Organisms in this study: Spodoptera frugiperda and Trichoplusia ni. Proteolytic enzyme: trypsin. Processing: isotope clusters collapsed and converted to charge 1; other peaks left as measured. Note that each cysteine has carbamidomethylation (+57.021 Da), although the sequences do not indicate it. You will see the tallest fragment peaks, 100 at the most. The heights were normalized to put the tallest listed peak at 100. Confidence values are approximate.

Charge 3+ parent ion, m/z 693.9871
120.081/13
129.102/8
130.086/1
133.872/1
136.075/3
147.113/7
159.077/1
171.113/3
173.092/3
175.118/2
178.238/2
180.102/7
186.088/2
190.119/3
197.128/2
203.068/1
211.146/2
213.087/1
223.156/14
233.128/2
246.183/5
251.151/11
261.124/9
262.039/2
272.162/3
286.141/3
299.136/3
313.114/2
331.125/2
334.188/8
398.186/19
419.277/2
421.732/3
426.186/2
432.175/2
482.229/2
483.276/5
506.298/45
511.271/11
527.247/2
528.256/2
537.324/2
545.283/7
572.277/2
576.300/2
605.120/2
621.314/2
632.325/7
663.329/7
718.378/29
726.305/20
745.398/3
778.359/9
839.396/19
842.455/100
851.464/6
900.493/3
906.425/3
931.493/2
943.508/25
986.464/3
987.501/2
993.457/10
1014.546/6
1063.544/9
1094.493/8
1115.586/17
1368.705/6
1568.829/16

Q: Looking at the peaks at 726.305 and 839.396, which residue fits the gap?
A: The difference is 113.091, which corresponds to leucine or isoleucine (L/I), residue mass 113.084.

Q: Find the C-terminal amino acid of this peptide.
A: K, that is, lysine.

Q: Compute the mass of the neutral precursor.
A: Computed: 2078.939 Da. Method: (m/z − 1.00728) × 3.

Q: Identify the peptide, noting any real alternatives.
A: HISASDDLFTSQDSSLNDK
Confidence: 99%

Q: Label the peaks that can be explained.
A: y1 at 147.113, y5 at 576.300, y6 at 663.329, y7 at 778.359, y8 at 906.425, y9 at 993.457, y10 at 1094.493, b2 at 251.151, b7 at 726.305, b8 at 839.396, b9 at 986.464, y1-H2O at 129.102, y1-NH3 at 130.086, a2 at 223.156, internal ISA at 272.162, internal SQD-H2O at 313.114, internal SQD at 331.125, internal TSQD at 432.175, immonium F at 120.081